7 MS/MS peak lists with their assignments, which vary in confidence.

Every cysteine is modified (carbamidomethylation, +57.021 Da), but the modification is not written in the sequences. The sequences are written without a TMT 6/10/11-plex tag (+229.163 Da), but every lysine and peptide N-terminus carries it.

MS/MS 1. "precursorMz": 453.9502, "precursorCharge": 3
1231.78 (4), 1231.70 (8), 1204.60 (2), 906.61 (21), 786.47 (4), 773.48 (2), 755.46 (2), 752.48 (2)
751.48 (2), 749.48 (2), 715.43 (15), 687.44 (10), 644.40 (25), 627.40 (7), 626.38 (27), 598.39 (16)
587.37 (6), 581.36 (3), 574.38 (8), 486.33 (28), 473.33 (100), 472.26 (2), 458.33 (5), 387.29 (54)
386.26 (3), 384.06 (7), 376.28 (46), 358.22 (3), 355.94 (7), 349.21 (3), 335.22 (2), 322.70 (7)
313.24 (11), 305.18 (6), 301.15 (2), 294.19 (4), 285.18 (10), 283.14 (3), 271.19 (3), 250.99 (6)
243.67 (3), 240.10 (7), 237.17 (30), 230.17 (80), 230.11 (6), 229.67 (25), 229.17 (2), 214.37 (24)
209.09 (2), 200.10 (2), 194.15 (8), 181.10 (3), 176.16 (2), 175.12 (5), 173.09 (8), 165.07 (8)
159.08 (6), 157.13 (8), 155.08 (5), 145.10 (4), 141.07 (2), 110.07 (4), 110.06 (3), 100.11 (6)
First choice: GIPFAATPK
Estimated probability: 60%
Alternatives: GIPFAAPTK (prob. 15%); another sequence or form (prob. 25%)
Peak identities, taking the likeliest candidate:
1231.78 (4) none, 1231.70 (8) none, 1204.60 (2) none, 906.61 (21) none, 786.47 (4) b6, 773.48 (2) none, 755.46 (2) none, 752.48 (2) none
751.48 (2) none, 749.48 (2) none, 715.43 (15) b5, 687.44 (10) a5, 644.40 (25) b4, 627.40 (7) y4-H2O, 626.38 (27) b4-H2O, 598.39 (16) none
587.37 (6) none, 581.36 (3) none, 574.38 (8) y3, 486.33 (28) none, 473.33 (100) y2, 472.26 (2) none, 458.33 (5) none, 387.29 (54) none
386.26 (3) none, 384.06 (7) none, 376.28 (46) y1, 358.22 (3) none, 355.94 (7) none, 349.21 (3) none, 335.22 (2) none, 322.70 (7) none
313.24 (11) none, 305.18 (6) none, 301.15 (2) none, 294.19 (4) none, 285.18 (10) none, 283.14 (3) none, 271.19 (3) none, 250.99 (6) none
243.67 (3) none, 240.10 (7) none, 237.17 (30) y2^2+, 230.17 (80) intact tag, 230.11 (6) none, 229.67 (25) none, 229.17 (2) none, 214.37 (24) none
209.09 (2) none, 200.10 (2) none, 194.15 (8) none, 181.10 (3) none, 176.16 (2) none, 175.12 (5) none, 173.09 (8) none, 165.07 (8) none
159.08 (6) none, 157.13 (8) none, 155.08 (5) none, 145.10 (4) none, 141.07 (2) none, 110.07 (4) none, 110.06 (3) none, 100.11 (6) none

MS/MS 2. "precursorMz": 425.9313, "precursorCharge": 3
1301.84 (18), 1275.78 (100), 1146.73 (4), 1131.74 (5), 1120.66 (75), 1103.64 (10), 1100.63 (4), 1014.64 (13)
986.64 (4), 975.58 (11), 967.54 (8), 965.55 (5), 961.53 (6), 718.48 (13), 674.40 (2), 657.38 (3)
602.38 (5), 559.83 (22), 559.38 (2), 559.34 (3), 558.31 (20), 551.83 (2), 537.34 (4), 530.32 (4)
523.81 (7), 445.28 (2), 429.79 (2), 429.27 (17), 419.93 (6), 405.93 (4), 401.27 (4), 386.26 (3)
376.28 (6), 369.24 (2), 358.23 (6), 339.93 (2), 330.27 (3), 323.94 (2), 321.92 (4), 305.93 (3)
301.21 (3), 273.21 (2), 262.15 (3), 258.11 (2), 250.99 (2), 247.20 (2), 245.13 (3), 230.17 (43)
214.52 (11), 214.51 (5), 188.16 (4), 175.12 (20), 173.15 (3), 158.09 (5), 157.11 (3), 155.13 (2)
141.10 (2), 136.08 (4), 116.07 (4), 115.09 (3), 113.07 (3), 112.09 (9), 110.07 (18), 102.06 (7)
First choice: AGAEVKSR
Estimated probability: 99%
Peak identities:
1301.84 (18) none, 1275.78 (100) parent, 1146.73 (4) none, 1131.74 (5) none, 1120.66 (75) none, 1103.64 (10) none, 1100.63 (4) none, 1014.64 (13) b6
986.64 (4) a6, 975.58 (11) y7, 967.54 (8) none, 965.55 (5) none, 961.53 (6) none, 718.48 (13) y4, 674.40 (2) none, 657.38 (3) b5
602.38 (5) y3-NH3, 559.83 (22) none, 559.38 (2) none, 559.34 (3) none, 558.31 (20) b4, 551.83 (2) none, 537.34 (4) none, 530.32 (4) a4
523.81 (7) none, 445.28 (2) none, 429.79 (2) none, 429.27 (17) b3, 419.93 (6) parent-H2O^3+, 405.93 (4) none, 401.27 (4) a3, 386.26 (3) none
376.28 (6) none, 369.24 (2) none, 358.23 (6) b2, 339.93 (2) none, 330.27 (3) none, 323.94 (2) none, 321.92 (4) none, 305.93 (3) none
301.21 (3) b1, 273.21 (2) a1, 262.15 (3) y2, 258.11 (2) GAE internal, 250.99 (2) none, 247.20 (2) none, 245.13 (3) y2-NH3, 230.17 (43) intact tag
214.52 (11) none, 214.51 (5) none, 188.16 (4) none, 175.12 (20) y1, 173.15 (3) none, 158.09 (5) y1-NH3, 157.11 (3) y1-H2O, 155.13 (2) none
141.10 (2) none, 136.08 (4) none, 116.07 (4) none, 115.09 (3) none, 113.07 (3) none, 112.09 (9) immonium R-NH3, 110.07 (18) none, 102.06 (7) immonium E

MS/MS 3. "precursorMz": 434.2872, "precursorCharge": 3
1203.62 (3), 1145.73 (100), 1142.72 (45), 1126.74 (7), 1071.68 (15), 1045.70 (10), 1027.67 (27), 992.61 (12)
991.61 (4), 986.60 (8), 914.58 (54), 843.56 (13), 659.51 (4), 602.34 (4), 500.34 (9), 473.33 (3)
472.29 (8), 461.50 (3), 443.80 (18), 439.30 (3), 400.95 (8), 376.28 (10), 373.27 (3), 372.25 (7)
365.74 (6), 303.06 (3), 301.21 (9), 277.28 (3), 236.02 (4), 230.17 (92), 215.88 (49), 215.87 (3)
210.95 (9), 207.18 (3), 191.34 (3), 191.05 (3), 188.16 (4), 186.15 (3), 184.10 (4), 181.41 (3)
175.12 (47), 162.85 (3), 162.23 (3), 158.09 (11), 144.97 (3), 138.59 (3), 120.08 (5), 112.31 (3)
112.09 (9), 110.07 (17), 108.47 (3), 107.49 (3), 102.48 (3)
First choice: AAANKLVR
Estimated probability: 90%
Peak identities:
1203.62 (3) none, 1145.73 (100) none, 1142.72 (45) none, 1126.74 (7) b7, 1071.68 (15) none, 1045.70 (10) none, 1027.67 (27) b6, 992.61 (12) none
991.61 (4) none, 986.60 (8) none, 914.58 (54) b5, 843.56 (13) none, 659.51 (4) none, 602.34 (4) none, 500.34 (9) none, 473.33 (3) none
472.29 (8) none, 461.50 (3) none, 443.80 (18) none, 439.30 (3) none, 400.95 (8) none, 376.28 (10) none, 373.27 (3) none, 372.25 (7) b2
365.74 (6) none, 303.06 (3) none, 301.21 (9) b1, 277.28 (3) none, 236.02 (4) none, 230.17 (92) intact tag, 215.88 (49) none, 215.87 (3) none
210.95 (9) none, 207.18 (3) none, 191.34 (3) none, 191.05 (3) none, 188.16 (4) none, 186.15 (3) none, 184.10 (4) none, 181.41 (3) none
175.12 (47) y1, 162.85 (3) none, 162.23 (3) none, 158.09 (11) y1-NH3, 144.97 (3) none, 138.59 (3) none, 120.08 (5) none, 112.31 (3) none
112.09 (9) immonium R-NH3, 110.07 (17) none, 108.47 (3) none, 107.49 (3) none, 102.48 (3) none

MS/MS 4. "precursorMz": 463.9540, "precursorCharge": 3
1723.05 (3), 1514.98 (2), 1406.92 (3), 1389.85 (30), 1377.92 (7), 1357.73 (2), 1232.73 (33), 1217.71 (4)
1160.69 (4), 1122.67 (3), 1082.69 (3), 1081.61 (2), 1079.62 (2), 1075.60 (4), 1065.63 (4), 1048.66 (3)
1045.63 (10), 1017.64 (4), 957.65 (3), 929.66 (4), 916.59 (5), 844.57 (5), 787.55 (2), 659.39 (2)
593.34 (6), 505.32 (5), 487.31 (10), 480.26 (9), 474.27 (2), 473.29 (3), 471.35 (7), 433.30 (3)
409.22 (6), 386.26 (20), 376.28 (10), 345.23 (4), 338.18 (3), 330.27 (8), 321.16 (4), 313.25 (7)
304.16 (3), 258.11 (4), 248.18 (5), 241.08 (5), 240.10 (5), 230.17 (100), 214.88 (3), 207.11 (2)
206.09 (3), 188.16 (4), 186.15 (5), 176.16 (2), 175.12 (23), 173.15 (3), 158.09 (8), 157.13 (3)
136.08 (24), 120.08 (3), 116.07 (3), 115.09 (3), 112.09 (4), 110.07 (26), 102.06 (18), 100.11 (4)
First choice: SLKEELGR
Estimated probability: 90%
Peak identities:
1723.05 (3) none, 1514.98 (2) none, 1406.92 (3) none, 1389.85 (30) parent, 1377.92 (7) none, 1357.73 (2) none, 1232.73 (33) none, 1217.71 (4) none
1160.69 (4) none, 1122.67 (3) none, 1082.69 (3) none, 1081.61 (2) none, 1079.62 (2) none, 1075.60 (4) none, 1065.63 (4) none, 1048.66 (3) none
1045.63 (10) b5, 1017.64 (4) a5, 957.65 (3) none, 929.66 (4) none, 916.59 (5) b4, 844.57 (5) none, 787.55 (2) b3, 659.39 (2) none
593.34 (6) none, 505.32 (5) none, 487.31 (10) none, 480.26 (9) none, 474.27 (2) y4, 473.29 (3) none, 471.35 (7) none, 433.30 (3) none
409.22 (6) none, 386.26 (20) none, 376.28 (10) none, 345.23 (4) y3, 338.18 (3) none, 330.27 (8) none, 321.16 (4) none, 313.25 (7) none
304.16 (3) none, 258.11 (4) none, 248.18 (5) none, 241.08 (5) none, 240.10 (5) none, 230.17 (100) intact tag, 214.88 (3) none, 207.11 (2) none
206.09 (3) none, 188.16 (4) none, 186.15 (5) none, 176.16 (2) none, 175.12 (23) y1, 173.15 (3) none, 158.09 (8) y1-NH3, 157.13 (3) none
136.08 (24) none, 120.08 (3) none, 116.07 (3) none, 115.09 (3) none, 112.09 (4) immonium R-NH3, 110.07 (26) none, 102.06 (18) immonium E, 100.11 (4) none

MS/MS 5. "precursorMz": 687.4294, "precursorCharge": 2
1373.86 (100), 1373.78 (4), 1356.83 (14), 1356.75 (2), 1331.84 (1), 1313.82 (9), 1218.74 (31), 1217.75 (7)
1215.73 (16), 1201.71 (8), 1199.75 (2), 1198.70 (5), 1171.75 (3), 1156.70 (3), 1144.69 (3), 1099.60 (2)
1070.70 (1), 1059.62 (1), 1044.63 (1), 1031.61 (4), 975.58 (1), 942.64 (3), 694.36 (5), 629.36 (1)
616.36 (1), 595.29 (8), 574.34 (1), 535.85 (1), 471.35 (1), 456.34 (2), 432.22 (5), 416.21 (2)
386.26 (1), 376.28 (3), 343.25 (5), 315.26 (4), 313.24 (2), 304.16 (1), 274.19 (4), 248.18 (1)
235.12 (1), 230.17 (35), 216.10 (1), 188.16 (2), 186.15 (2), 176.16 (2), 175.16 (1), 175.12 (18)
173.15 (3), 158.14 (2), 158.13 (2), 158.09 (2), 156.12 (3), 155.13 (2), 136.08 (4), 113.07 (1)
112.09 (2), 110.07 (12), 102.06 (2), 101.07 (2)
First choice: ILKEQER
Estimated probability: 85%
Alternatives: LLKEQER (prob. 5%)
Peak identities, taking the likeliest candidate:
1373.86 (100) parent, 1373.78 (4) none, 1356.83 (14) none, 1356.75 (2) none, 1331.84 (1) none, 1313.82 (9) none, 1218.74 (31) none, 1217.75 (7) none
1215.73 (16) none, 1201.71 (8) none, 1199.75 (2) b6, 1198.70 (5) none, 1171.75 (3) a6, 1156.70 (3) none, 1144.69 (3) none, 1099.60 (2) none
1070.70 (1) b5, 1059.62 (1) none, 1044.63 (1) none, 1031.61 (4) y6, 975.58 (1) none, 942.64 (3) b4, 694.36 (5) none, 629.36 (1) none
616.36 (1) none, 595.29 (8) none, 574.34 (1) none, 535.85 (1) b5^2+, 471.35 (1) none, 456.34 (2) b2, 432.22 (5) y3, 416.21 (2) none
386.26 (1) none, 376.28 (3) none, 343.25 (5) b1, 315.26 (4) a1, 313.24 (2) none, 304.16 (1) y2, 274.19 (4) none, 248.18 (1) none
235.12 (1) none, 230.17 (35) intact tag, 216.10 (1) none, 188.16 (2) none, 186.15 (2) none, 176.16 (2) none, 175.16 (1) none, 175.12 (18) y1
173.15 (3) none, 158.14 (2) none, 158.13 (2) none, 158.09 (2) y1-NH3, 156.12 (3) none, 155.13 (2) none, 136.08 (4) none, 113.07 (1) none
112.09 (2) immonium R-NH3, 110.07 (12) none, 102.06 (2) immonium E, 101.07 (2) immonium Q

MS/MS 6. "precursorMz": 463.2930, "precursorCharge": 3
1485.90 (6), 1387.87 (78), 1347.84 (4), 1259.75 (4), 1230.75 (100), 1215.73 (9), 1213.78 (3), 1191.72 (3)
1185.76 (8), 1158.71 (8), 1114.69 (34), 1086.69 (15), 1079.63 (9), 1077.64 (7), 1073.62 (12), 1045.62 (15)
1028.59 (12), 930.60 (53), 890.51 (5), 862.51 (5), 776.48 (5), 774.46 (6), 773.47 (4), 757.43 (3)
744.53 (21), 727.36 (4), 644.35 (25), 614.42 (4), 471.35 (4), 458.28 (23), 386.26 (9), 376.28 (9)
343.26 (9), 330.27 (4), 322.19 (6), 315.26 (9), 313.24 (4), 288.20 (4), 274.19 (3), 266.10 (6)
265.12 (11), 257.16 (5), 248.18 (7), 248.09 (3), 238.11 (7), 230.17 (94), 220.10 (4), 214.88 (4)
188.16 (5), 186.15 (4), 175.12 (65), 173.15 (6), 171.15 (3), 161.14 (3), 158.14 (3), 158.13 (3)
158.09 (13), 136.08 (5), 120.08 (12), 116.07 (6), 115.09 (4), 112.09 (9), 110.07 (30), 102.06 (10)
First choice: IDGELKVR
Estimated probability: 90%
Peak identities:
1485.90 (6) none, 1387.87 (78) parent, 1347.84 (4) none, 1259.75 (4) none, 1230.75 (100) none, 1215.73 (9) none, 1213.78 (3) none, 1191.72 (3) none
1185.76 (8) none, 1158.71 (8) none, 1114.69 (34) b6, 1086.69 (15) a6, 1079.63 (9) none, 1077.64 (7) none, 1073.62 (12) none, 1045.62 (15) y7
1028.59 (12) y7-NH3, 930.60 (53) y6, 890.51 (5) none, 862.51 (5) none, 776.48 (5) none, 774.46 (6) none, 773.47 (4) none, 757.43 (3) b5
744.53 (21) y4, 727.36 (4) none, 644.35 (25) b4, 614.42 (4) y3-NH3, 471.35 (4) none, 458.28 (23) b2, 386.26 (9) none, 376.28 (9) none
343.26 (9) b1, 330.27 (4) none, 322.19 (6) none, 315.26 (9) a1, 313.24 (4) none, 288.20 (4) none, 274.19 (3) y2, 266.10 (6) none
265.12 (11) none, 257.16 (5) y2-NH3, 248.18 (7) none, 248.09 (3) none, 238.11 (7) none, 230.17 (94) intact tag, 220.10 (4) none, 214.88 (4) none
188.16 (5) none, 186.15 (4) none, 175.12 (65) y1, 173.15 (6) none, 171.15 (3) none, 161.14 (3) none, 158.14 (3) none, 158.13 (3) none
158.09 (13) y1-NH3, 136.08 (5) none, 120.08 (12) none, 116.07 (6) none, 115.09 (4) none, 112.09 (9) immonium R-NH3, 110.07 (30) none, 102.06 (10) immonium E

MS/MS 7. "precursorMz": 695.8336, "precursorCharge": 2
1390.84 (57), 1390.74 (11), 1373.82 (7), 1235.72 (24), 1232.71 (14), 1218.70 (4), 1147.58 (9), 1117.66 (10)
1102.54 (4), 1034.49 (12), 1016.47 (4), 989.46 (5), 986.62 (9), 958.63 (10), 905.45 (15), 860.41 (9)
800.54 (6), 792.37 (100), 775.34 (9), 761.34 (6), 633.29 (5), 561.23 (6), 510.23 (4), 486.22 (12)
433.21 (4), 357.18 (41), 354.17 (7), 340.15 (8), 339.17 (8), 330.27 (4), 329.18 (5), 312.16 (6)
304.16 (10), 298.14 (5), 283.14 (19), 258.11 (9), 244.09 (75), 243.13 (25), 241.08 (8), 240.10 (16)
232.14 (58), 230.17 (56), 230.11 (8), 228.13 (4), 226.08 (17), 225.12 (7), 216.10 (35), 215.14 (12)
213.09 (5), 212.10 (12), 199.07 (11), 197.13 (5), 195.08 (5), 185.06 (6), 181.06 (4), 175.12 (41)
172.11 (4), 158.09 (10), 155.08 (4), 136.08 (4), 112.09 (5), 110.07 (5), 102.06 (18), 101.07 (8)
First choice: no confident match

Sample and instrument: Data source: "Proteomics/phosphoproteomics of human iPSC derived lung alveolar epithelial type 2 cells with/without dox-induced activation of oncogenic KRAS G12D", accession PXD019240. Biological source: Homo sapiens. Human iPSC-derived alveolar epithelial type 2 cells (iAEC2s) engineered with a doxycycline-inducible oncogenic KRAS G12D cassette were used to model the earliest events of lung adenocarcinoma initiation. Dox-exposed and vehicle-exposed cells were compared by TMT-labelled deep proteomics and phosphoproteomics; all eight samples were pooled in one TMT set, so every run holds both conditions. The protease here was trypsin. The measurements were made on Q Exactive HF-X. These are deconvoluted peaks, so an ion of higher charge, the precursor included, can appear at its 1+ m/z.